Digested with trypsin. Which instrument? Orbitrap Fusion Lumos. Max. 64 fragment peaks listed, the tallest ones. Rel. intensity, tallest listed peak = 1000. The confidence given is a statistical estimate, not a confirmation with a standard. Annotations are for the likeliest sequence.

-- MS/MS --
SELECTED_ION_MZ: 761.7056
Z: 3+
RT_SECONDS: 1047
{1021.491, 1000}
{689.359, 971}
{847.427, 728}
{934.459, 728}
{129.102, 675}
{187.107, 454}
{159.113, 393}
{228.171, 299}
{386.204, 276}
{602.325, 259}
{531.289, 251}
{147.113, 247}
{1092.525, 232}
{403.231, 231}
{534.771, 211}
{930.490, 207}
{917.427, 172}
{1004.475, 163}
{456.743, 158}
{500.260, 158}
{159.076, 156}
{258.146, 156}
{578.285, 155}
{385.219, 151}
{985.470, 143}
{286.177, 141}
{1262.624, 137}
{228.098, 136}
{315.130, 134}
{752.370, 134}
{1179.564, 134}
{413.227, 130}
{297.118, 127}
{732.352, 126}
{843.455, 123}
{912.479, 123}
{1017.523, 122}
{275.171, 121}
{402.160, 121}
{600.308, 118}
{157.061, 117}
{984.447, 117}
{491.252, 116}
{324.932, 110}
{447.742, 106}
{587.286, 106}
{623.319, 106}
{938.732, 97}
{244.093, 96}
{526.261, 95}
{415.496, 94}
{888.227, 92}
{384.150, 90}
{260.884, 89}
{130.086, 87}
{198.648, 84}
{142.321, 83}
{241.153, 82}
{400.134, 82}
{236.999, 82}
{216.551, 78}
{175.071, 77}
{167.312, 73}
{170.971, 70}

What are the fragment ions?
147.113,y1+ +K
275.171,y2+ +Q
403.231,y3+ +Q
531.289,y4+ +Q
602.325,y5+ +A
689.359,y6+ +S
847.427,y8+ +SA
934.459,y9+ +S
1021.491,y10+ +S
1092.525,y11+ +A
1179.564,y12+ +S
187.107,b2+ +SV
286.177,b3+ +V
843.455,b9+
930.490,b10+ +S
1017.523,b11+ +S
1262.624,b14+ +SSA
129.102,y1-H2O+
130.086,y1-NH3+
258.146,y2-NH3+
385.219,y3-H2O+
386.204,y3-NH3+
917.427,y9-NH3+
413.227,b9-H2O++
912.479,b10-H2O+
456.743,b10-H2O++
500.260,b11-H2O++
587.286,b13-H2O++
159.113,a2+
157.061,SS-H2O internal
159.076,GT internal
175.071,SS internal
228.171,VK internal

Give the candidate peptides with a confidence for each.
SVVKPSGTSSSSSASSSASAQQQK
ID confidence: near certain
Next best: none